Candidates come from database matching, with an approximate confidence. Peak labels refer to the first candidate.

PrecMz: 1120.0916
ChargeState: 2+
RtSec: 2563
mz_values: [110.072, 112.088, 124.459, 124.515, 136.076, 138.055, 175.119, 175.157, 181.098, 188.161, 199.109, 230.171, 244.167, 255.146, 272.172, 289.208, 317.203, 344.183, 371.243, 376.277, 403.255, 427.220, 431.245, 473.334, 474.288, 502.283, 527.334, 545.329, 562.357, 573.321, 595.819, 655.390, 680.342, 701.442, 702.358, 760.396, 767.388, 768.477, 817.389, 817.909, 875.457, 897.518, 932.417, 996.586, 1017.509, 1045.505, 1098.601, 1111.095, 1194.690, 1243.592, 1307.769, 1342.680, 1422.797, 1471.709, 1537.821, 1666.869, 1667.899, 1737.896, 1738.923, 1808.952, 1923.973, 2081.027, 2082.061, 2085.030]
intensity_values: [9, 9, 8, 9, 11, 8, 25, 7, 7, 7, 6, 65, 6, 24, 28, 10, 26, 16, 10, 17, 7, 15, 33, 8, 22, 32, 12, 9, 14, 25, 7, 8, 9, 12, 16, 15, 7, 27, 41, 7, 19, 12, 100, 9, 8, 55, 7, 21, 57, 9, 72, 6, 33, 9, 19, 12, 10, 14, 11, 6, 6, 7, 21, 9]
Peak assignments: 175.119: y1 +R, 272.172: y2 +P, 371.243: y3 +V, 527.334: y5 +GV, 655.390: y6 +Q, 768.477: y7 +L, 897.518: y8 +E, 996.586: y9 +V, 1194.690: y11 +PT, 1307.769: y12 +L, 1422.797: y13 +D, 1537.821: y14 +D, 1666.869: y15 +E, 1737.896: y16 +A, 1808.952: y17 +A, 317.203: b1 +[TMT6plex]-S, 431.245: b2 +N, 502.283: b3 +A, 573.321: b4 +A, 702.358: b5 +E, 817.389: b6 +D, 932.417: b7 +D, 1045.505: b8 +L, 1243.592: b10 +PT, 1342.680: b11 +V, 1471.709: b12 +E, 255.146: y2-NH3, 289.208: a1, 403.255: a2, 474.288: a3, 545.329: a4, 1017.509: a8, 1111.095: precursor-H2O²⁺, 181.098: internal PT-H2O, 199.109: internal PT, 427.220: internal DLPT, 112.088: immonium R-NH3, 230.171: cleaved tag
Top hit: [TMT6plex]-SNAAEDDLPTVELQGVVPR (prob. 0.99)
Modifications: a TMT 6/10/11-plex tag on the N-terminus; Theoretical neutral mass: 2238.1695 Da; Precursor error: -0.4 ppm; Share of listed intensity explained: 77%; Bond coverage: 16 of 18; From protein: Coagulation factor XIII A chain (F13A1, P00488); Protein positions: 20-38; Species: Homo sapiens; Observed mass: 2238.169 Da

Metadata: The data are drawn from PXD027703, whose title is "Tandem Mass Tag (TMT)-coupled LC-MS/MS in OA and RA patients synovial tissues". Sample from Homo sapiens. Recorded for this sample: run type: fraction series; material: synovial tissue; mixed groups: rheumatoid arthritis pools and osteoarthritis pools; extract: high pH reversed-phase peptide fraction. Proteolysis was carried out with trypsin. The instrument in this experiment was Q Exactive; ions were fragmented by HCD.